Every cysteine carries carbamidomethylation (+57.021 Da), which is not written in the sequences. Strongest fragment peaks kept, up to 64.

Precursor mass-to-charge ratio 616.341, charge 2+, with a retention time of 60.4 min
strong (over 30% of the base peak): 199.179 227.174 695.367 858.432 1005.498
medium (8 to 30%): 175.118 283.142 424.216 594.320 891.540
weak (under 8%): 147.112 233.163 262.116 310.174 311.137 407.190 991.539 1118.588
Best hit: ILFYTGINYK
Chance of being right: 99%
Chemical formula: C61H90N12O15
Theoretical neutral mass: 1230.6649 Da
Backbone bonds with an ion: 8 of 9
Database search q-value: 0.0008
Neutral mass: 1230.667 Da
Stretches of unproven order: Y4-T5
Peaks accounted for: 147.112 y1 | 310.174 y2 | 424.216 y3 | 594.320 y5 | 858.432 y7 | 1005.498 y8 | 1118.588 y9 | 227.174 b2 | 695.367 b6 | 407.190 y3-NH3 | 199.179 a2 | 283.142 internal-FY-CO | 311.137 internal-FY

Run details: The digest was prepared with trypsin. What were the spectra measured on? Q Exactive.